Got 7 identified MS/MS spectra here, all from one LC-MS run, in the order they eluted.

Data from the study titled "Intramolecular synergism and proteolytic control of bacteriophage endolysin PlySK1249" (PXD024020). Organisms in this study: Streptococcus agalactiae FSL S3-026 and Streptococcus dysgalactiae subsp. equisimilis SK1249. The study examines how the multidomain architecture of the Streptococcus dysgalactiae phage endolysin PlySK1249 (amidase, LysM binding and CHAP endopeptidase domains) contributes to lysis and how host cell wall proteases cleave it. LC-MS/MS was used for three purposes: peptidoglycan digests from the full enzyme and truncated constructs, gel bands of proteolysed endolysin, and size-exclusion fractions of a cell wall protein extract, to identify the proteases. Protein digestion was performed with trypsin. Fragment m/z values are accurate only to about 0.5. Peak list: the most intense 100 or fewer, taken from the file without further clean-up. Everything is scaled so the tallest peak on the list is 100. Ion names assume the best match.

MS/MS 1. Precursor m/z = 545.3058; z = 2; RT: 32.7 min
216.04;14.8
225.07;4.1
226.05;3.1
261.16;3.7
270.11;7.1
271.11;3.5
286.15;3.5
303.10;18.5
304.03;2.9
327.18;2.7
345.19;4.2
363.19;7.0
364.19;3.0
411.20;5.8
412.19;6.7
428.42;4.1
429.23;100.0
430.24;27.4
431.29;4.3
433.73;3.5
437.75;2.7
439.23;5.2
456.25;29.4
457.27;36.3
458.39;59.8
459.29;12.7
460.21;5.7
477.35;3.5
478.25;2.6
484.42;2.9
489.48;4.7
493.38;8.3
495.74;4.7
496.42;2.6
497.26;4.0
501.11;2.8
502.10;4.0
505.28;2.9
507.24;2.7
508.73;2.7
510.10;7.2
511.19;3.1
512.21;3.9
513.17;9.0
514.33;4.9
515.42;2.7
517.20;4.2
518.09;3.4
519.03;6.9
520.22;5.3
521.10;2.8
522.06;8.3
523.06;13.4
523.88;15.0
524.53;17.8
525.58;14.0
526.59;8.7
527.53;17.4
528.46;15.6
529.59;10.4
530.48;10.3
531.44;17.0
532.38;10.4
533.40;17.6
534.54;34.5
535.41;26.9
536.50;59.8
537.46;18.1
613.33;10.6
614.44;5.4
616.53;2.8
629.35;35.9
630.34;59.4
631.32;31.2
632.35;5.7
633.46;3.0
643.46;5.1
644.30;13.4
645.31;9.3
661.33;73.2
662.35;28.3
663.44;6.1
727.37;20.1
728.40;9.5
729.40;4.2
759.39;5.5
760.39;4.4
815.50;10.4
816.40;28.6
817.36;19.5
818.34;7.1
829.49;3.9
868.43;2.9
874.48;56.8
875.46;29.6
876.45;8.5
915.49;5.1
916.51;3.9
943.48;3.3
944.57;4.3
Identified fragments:
ion	m/z
b2	216.04
y2	261.16
b3-H2O	345.19
b3	363.19
y4-H2O	411.20
y4-NH3	412.19
y4	429.23
y4 13C	430.24
b4	477.35
parent-H2O++	536.50
y6	613.33
y6 13C	614.44
b6-NH3	644.30
b6	661.33
b6 13C	662.35
y7	727.37
y7 13C	728.40
b8	829.49
y8	874.48
y8 13C	875.46
b9	943.48
Peptide: SKFNAIPANK
Estimated probability: 99%
Elemental formula: C49H80N14O14 | Observed mass: 1088.597 Da

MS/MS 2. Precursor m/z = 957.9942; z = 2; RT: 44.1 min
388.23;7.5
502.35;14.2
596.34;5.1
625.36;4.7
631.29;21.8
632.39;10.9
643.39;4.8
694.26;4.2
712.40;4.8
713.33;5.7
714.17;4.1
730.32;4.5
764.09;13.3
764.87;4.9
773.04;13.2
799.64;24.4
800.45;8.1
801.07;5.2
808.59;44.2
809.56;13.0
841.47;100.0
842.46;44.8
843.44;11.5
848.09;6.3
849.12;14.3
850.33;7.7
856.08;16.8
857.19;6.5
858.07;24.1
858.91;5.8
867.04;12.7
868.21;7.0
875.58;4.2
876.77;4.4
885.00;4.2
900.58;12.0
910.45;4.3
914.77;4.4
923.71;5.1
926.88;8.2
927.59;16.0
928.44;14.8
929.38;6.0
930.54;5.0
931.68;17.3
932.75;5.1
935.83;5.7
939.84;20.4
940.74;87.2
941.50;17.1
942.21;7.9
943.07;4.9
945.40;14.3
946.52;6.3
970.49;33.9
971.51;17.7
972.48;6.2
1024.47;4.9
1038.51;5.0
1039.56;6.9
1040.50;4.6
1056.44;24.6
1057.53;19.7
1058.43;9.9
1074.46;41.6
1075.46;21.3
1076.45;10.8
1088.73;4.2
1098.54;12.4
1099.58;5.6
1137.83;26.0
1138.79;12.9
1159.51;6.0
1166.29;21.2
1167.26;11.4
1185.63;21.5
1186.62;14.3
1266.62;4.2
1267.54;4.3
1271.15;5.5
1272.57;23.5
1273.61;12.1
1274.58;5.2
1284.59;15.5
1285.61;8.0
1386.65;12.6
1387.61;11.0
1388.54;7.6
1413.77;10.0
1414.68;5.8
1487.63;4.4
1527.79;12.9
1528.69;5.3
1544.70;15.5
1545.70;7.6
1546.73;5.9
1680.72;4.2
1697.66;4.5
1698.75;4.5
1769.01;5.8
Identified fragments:
ion	m/z
y4	388.23
y5	502.35
b7-H2O	625.36
y6	631.29
y6 13C	632.39
b7	643.39
b8-H2O	712.40
b8-NH3	713.33
b8	730.32
y15++	773.04
y16++	808.59
y8	841.47
y8 13C	842.46
y17++	858.07
b10	945.40
b10 13C	946.52
y9	970.49
y9 13C	971.51
b11-H2O	1056.44
b11-H2O 13C	1057.53
b11	1074.46
b11 13C	1075.46
y10	1098.54
y10 13C	1099.58
y11	1185.63
y11 13C	1186.62
b13-H2O	1266.62
b13-NH3	1267.54
y12	1272.57
y12 13C	1273.61
b13	1284.59
b13 13C	1285.61
y13	1386.65
y13 13C	1387.61
b14	1413.77
b14 13C	1414.68
y14	1487.63
y15	1544.70
y15 13C	1545.70
b17-NH3	1680.72
Peptide: VTVAGTNSSQEPIENGLAK
Estimated probability: 99%
Elemental formula: C80H135N23O31 | Observed mass: 1913.974 Da

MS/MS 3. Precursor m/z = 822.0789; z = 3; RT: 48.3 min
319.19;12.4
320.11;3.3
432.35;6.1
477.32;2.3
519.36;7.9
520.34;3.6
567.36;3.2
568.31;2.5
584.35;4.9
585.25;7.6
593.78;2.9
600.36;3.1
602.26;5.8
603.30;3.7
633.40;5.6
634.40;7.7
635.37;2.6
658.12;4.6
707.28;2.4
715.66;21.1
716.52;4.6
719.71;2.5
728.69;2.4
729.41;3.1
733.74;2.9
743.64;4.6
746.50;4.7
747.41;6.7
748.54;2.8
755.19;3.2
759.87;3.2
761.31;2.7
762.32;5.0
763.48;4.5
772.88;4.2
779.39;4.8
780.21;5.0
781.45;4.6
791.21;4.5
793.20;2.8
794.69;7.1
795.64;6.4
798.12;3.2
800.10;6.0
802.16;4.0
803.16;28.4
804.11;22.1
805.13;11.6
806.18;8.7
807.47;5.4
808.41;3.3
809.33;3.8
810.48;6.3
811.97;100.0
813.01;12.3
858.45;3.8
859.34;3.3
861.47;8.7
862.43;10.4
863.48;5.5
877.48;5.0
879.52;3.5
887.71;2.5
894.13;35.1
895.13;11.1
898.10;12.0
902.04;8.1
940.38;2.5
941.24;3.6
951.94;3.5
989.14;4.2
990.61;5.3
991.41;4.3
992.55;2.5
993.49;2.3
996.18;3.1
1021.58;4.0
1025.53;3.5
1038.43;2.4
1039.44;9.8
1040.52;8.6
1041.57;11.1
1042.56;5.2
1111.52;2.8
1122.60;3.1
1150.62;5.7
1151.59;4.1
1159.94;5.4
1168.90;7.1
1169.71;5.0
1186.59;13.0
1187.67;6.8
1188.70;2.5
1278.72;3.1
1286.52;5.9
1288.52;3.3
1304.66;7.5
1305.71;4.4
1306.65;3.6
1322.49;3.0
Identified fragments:
ion	m/z
b5	585.25
y7	747.41
y7 13C	748.54
y15++	861.47
y9	990.61
b9	1021.58
y11	1186.59
y11 13C	1187.67
b11	1278.72
Peptide: KDNVQGTDYEKPVNEAITSVEK
Estimated probability: 99%
Elemental formula: C105H170N28O40 | Observed mass: 2463.215 Da

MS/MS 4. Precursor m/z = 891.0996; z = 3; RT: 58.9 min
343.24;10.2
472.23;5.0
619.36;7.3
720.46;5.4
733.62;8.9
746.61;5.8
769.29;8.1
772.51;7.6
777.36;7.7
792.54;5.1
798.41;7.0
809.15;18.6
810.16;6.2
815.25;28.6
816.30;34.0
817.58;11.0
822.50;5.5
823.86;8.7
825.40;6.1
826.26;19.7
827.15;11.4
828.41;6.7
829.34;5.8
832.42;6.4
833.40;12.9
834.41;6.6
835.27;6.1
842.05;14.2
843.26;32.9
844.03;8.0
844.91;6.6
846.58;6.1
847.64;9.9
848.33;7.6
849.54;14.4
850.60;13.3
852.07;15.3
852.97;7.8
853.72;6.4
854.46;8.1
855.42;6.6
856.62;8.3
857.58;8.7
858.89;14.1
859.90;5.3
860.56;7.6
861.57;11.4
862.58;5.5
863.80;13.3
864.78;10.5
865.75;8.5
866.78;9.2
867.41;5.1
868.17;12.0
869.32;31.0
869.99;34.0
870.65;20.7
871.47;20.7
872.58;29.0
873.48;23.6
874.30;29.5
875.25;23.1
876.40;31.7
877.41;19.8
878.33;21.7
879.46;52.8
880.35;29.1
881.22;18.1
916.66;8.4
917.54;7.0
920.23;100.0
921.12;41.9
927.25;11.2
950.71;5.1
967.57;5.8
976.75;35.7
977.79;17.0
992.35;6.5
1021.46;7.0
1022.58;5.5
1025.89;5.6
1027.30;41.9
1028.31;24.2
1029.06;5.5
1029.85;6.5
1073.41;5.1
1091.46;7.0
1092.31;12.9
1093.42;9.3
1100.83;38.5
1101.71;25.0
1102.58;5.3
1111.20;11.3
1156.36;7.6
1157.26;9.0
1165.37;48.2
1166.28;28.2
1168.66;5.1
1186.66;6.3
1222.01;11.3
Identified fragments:
ion	m/z
b3	343.24
b4	472.23
b5	619.36
b6	720.46
y14++	733.62
y15++	769.29
b7-NH3	816.30
y16++	826.26
b16++	832.42
b7	833.40
b7 13C	834.41
y17++	869.32
y18++	920.23
y19++	976.75
b9	1021.46
b9 13C	1022.58
y20++	1027.30
y21++	1100.83
b22++	1157.26
y22++	1165.37
y23++	1222.01
Peptide: NDLEM[+15.9949]TITSNAGSVDVDGKDYAIVK
Estimated probability: 90%
Elemental formula: C112H183N29O44S | Observed mass: 2670.277 Da

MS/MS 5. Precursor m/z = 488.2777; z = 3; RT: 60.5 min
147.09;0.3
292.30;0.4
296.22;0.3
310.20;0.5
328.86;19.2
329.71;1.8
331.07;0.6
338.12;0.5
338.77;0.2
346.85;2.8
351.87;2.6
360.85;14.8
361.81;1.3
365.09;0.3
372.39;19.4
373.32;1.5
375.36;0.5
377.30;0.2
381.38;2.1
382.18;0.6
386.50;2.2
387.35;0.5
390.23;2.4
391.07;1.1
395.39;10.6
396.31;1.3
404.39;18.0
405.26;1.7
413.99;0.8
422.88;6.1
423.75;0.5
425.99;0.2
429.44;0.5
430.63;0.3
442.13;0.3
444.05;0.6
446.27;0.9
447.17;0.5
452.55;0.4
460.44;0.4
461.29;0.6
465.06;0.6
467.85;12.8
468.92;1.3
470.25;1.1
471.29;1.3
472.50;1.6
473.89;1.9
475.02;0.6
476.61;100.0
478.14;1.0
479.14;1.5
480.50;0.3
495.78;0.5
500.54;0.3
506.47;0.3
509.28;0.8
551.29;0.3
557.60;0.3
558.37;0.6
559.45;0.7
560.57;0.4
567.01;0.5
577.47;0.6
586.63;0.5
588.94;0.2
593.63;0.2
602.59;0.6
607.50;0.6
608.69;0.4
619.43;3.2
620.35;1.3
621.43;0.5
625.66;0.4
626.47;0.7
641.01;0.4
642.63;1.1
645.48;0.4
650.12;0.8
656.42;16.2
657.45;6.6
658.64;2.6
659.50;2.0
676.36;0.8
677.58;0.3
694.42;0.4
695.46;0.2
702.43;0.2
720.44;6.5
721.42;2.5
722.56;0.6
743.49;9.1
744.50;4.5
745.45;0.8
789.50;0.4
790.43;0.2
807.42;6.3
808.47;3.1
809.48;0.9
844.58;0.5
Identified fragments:
ion	m/z
y6++	328.86
b6-H2O++	351.87
b6++	360.85
y7++	372.39
b7-H2O++	395.39
b7++	404.39
y8++	422.88
b5	619.43
b5 13C	620.35
y6	656.42
y6 13C	657.45
b6	720.44
b6 13C	721.42
y7	743.49
y7 13C	744.50
b7	807.42
b7 13C	808.47
Peptide: YKVDITSPLDALK
Estimated probability: 99%
Elemental formula: C67H111N15O21 | Observed mass: 1461.811 Da

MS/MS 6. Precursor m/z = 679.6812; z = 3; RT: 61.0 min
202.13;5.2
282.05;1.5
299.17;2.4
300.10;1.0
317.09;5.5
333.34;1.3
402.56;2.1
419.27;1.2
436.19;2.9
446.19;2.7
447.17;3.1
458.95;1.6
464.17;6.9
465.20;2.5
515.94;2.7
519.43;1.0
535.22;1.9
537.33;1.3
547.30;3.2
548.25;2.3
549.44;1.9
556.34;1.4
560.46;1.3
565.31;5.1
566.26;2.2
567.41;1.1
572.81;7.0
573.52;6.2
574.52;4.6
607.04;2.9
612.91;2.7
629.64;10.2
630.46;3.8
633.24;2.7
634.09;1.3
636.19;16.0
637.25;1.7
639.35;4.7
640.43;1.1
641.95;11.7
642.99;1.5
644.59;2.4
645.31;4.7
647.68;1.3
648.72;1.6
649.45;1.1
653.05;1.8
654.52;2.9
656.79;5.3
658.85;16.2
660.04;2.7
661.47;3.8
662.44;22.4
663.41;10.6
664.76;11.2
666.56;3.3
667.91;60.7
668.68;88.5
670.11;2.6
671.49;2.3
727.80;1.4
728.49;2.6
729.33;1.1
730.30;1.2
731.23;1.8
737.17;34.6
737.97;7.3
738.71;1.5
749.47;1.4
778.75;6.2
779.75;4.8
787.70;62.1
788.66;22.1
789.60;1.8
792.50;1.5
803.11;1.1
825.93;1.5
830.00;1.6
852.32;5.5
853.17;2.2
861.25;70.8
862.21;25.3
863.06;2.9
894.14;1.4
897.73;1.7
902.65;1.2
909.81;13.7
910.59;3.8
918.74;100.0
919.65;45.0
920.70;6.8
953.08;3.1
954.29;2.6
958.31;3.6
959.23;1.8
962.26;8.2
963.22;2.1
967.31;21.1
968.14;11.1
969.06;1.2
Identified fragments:
ion	m/z
b2	202.13
b3-H2O	299.17
b3	317.09
b4	464.17
b4 13C	465.20
y9++	515.94
b5-H2O	547.30
b5	565.31
b5 13C	566.26
y10++	572.81
y11++	629.64
y17+++	641.95
y13++	737.17
y14++	787.70
y15++	861.25
y16-H2O++ or y16-NH3++	909.81
y16++	918.74
y17++	962.26
Peptide: NSDFTNTLNNLKDNIVSK
Estimated probability: 99%
Elemental formula: C86H141N25O32 | Observed mass: 2036.022 Da

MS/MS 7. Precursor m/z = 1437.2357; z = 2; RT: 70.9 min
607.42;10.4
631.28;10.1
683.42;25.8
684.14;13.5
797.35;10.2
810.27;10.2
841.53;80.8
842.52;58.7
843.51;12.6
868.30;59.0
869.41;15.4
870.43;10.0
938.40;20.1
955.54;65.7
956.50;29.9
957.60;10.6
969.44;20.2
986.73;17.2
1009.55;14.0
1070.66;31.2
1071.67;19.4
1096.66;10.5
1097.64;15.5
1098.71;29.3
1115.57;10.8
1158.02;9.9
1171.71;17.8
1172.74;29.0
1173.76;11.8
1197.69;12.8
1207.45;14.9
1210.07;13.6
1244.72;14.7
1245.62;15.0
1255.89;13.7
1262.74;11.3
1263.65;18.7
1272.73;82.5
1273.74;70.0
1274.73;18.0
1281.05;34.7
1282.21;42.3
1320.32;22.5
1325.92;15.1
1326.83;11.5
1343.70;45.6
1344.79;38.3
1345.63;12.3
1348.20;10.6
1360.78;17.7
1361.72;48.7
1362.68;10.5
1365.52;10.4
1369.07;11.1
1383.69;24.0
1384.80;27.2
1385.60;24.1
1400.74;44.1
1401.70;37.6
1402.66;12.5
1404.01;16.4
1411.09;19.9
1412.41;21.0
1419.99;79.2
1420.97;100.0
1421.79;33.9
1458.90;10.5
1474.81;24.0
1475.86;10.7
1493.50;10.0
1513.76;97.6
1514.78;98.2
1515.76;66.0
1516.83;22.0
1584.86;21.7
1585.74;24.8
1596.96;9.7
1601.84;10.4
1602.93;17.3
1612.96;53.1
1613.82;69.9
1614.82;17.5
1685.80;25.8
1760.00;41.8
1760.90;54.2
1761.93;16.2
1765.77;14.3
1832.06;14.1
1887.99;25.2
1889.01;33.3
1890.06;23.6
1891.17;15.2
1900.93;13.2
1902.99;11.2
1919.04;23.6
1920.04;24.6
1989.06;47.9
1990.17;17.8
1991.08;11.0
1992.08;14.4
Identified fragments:
ion	m/z
b6-NH3	683.42
b7-NH3	797.35
y8	841.53
y9	955.54
y9 13C	956.50
b9-NH3	969.44
y10	1070.66
y10 13C	1071.67
b11-H2O	1096.66
b11-NH3	1097.64
y11	1171.71
y12	1272.73
y12 13C	1273.74
y24++	1281.05
b13-NH3	1343.70
b13-NH3 13C	1344.79
b13	1360.78
y13-NH3	1383.69
y13	1400.74
y13 13C	1401.70
y14	1513.76
y14 13C	1514.78
b15-NH3	1584.86
b15-NH3 13C	1585.74
b15	1601.84
y15	1612.96
b16-NH3	1685.80
y16	1760.00
y16 13C	1760.90
y18	1887.99
y18 13C	1889.01
b18-H2O	1900.93
b18	1919.04
b18 13C	1920.04
y19	1989.06
y19 13C	1990.17
Peptide: QAISNWNATGAFVLQTTDNPNADIIAK
Estimated probability: 90%
Elemental formula: C126H197N35O42 | Observed mass: 2872.457 Da